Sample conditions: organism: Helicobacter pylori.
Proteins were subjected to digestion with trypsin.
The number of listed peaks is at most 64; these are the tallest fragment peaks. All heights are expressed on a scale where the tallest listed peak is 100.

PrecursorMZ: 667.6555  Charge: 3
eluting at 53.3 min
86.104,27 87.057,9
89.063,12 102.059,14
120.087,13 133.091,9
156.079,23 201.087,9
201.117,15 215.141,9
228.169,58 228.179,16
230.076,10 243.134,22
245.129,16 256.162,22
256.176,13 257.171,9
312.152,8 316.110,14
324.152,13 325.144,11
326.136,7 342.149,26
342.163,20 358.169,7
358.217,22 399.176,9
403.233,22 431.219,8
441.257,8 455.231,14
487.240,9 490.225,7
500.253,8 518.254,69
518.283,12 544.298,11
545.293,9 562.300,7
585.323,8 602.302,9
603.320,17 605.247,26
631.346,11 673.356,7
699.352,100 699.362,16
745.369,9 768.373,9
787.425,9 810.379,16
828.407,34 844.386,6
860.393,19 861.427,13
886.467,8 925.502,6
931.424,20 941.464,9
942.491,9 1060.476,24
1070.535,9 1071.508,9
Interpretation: (+57.02)-VVFDLNDAEIEPFLWH - 75%
Peak labels:
86.104,27[?] 87.057,9[immonium N]
89.063,12[?] 102.059,14[?]
120.087,13[?] 133.091,9[?]
156.079,23[y1] 201.087,9[?]
201.117,15[?] 215.141,9[?]
228.169,58[a2] 228.179,16[?]
230.076,10[?] 243.134,22[?]
245.129,16[?] 256.162,22[b2]
256.176,13[?] 257.171,9[?]
312.152,8[?] 316.110,14[internal DAE]
324.152,13[?] 325.144,11[?]
326.136,7[?] 342.149,26[?]
342.163,20[?] 358.169,7[?]
358.217,22[?] 399.176,9[?]
403.233,22[b3] 431.219,8[?]
441.257,8[?] 455.231,14[y3]
487.240,9[?] 490.225,7[internal FDLN]
500.253,8[b4-H2O] 518.254,69[b4]
518.283,12[?] 544.298,11[?]
545.293,9[?] 562.300,7[?]
585.323,8[?] 602.302,9[y4]
603.320,17[?] 605.247,26[?]
631.346,11[b5] 673.356,7[?]
699.352,100[?] 699.362,16[y5]
745.369,9[?] 768.373,9[?]
787.425,9[?] 810.379,16[y6-H2O]
828.407,34[y6] 844.386,6[?]
860.393,19[?] 861.427,13[?]
886.467,8[?] 925.502,6[?]
931.424,20[?] 941.464,9[?]
942.491,9[?] 1060.476,24[b9]
1070.535,9[y8] 1071.508,9[?]